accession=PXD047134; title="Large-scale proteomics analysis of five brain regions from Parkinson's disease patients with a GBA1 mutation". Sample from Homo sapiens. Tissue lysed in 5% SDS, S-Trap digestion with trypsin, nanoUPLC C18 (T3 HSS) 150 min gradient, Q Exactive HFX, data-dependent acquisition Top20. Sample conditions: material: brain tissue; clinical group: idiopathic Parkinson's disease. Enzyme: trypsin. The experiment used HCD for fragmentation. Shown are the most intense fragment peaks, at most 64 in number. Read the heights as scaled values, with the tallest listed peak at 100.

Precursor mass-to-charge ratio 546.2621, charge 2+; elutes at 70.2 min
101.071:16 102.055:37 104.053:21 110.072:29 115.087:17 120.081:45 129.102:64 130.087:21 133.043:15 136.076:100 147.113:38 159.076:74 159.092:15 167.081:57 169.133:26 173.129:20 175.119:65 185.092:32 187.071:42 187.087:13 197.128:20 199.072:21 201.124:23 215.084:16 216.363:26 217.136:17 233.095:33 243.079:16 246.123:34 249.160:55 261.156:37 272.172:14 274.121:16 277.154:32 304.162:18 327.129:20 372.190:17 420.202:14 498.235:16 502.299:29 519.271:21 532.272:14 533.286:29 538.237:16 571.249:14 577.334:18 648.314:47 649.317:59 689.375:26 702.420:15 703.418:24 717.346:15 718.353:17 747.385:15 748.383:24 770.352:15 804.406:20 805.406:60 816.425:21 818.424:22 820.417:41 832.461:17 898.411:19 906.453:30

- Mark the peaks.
  104.053 = imm(M), 159.076 = a2, 175.119 = y1, 187.071 = b2, 327.129 = b4-18, 420.202 = y3, 533.286 = y4, 648.314 = y5, 747.385 = y6, 804.406 = y7

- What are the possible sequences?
  DATGVDINMR (0.99)

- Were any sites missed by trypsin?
  Zero.

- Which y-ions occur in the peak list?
  y1, y3, y4, y5, y6 and y7.

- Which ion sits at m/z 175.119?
  m/z: 175.119 | Ion: y1 | Description: the last residue (R), charge 1+